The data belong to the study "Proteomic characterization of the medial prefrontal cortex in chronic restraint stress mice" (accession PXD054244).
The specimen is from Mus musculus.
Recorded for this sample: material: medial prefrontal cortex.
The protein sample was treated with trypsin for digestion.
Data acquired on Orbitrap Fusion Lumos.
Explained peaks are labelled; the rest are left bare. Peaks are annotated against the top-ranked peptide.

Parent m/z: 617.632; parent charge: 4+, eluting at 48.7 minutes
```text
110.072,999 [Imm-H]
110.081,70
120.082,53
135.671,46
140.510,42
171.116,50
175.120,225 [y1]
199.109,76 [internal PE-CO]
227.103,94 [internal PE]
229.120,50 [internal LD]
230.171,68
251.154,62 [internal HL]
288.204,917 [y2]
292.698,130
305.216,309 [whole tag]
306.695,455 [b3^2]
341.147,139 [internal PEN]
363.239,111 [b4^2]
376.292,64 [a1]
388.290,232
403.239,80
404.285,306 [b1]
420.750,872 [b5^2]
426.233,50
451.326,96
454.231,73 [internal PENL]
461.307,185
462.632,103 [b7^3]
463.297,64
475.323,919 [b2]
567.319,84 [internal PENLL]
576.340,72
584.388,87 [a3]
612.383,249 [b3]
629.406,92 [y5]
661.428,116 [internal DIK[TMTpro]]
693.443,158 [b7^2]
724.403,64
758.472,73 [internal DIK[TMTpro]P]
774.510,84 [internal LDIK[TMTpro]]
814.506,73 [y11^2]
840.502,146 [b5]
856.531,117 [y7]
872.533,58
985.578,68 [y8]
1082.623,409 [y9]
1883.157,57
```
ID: [TMTpro]-VAHLDIK[TMTpro]PENLLIDLR - 99%
Modifications: a TMTpro tag on the N-terminus and a TMTpro tag on K7
Calculated monoisotopic mass: 2466.4819 Da
Share of listed intensity explained: 84%
Cleavages seen: 11 of 15
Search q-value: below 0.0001
From protein: Kalirin (Kalrn, A2CG49)
Protein's organism: Mus musculus
Measured neutral mass: 2466.499 Da